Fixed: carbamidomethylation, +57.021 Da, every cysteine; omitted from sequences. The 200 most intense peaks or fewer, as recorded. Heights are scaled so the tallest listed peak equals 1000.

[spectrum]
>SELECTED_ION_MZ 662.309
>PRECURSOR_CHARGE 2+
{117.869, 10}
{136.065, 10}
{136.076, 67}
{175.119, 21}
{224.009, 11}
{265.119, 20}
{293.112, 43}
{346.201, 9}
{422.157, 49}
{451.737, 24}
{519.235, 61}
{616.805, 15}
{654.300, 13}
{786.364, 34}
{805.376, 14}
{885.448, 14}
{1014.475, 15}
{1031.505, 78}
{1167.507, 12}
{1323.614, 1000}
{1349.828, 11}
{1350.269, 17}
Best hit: YEEVQRPSCR
How sure: 90%
Modifications: only the fixed ones; Monoisotopic mass: 1322.6037 Da; Share of listed intensity explained: 93%; Bond coverage: 4 of 9; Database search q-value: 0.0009; Precursor neutral mass: 1322.603 Da; Stretches of unproven order: Y1-E2, V4-R6, P7-C9
Labelled peaks: [(136.076, "Imm-Y"), (175.119, "y1"), (265.119, "a2"), (293.112, "b2"), (422.157, "b3"), (451.737, "y7^2+"), (519.235, "y4"), (786.364, "y6-17"), (805.376, "b6"), (885.448, "y7-17"), (1014.475, "y8-17"), (1031.505, "y8"), (1323.614, "p")]

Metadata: The analysed material came from Verticillium dahliae JR2. Sample details: strain: JR2; material: mycelium; medium: potato dextrose medium; time: 72 h growth; extract: GFP-Trap affinity pull-down. Peptides were generated by digestion with trypsin. Tandem mass spectra were obtained on Q Exactive HF. These are deconvoluted peaks, so an ion of higher charge, the precursor included, can appear at its 1+ m/z.